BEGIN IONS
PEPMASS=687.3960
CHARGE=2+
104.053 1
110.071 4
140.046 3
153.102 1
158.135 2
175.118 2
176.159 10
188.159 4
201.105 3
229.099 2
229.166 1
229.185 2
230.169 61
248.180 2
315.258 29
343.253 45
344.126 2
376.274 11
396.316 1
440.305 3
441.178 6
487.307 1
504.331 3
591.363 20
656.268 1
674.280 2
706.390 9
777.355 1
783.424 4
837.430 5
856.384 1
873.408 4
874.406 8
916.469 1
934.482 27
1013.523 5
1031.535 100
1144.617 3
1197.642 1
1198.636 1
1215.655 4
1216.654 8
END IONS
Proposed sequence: (tmt)-LPPMDSQK(tmt)
Confidence in the match: high
Modified residues: a TMT 6/10/11-plex tag on the N-terminus and a TMT 6/10/11-plex tag on K8 | Chemical formula: C55[13C]8H106N12[15N]2O17S | Calculated mass: 1372.7790 Da | Mass error: -1.1 ppm | Explained intensity: 84% | Backbone bonds with an ion: 7 of 7 | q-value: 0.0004 | Source protein: 33 kDa inner dynein arm light chain, axonemal (NEMVEDRAFT_v1g234328, A7RQ98) | Protein positions: 55-62 | Protein's organism: Nematostella vectensis | Order not shown by the fragments: none
Peak labels:
104.053: M immonium
201.105: internal-PM-CO
229.099: internal-PM
230.169: tag ion
315.258: a1
343.253: b1
344.126: internal-PMD
376.274: y1
440.305: b2
441.178: internal-PPMD
487.307: y2-NH3
504.331: y2
591.363: y3
656.268: internal-PPMDSQ
706.390: y4
783.424: b5
837.430: y5
916.469: y6-H2O
934.482: y6
1013.523: y7-H2O
1031.535: y7

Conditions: The sample was taken from Nematostella vectensis. Digestion protease: trypsin. Instrument: Q Exactive.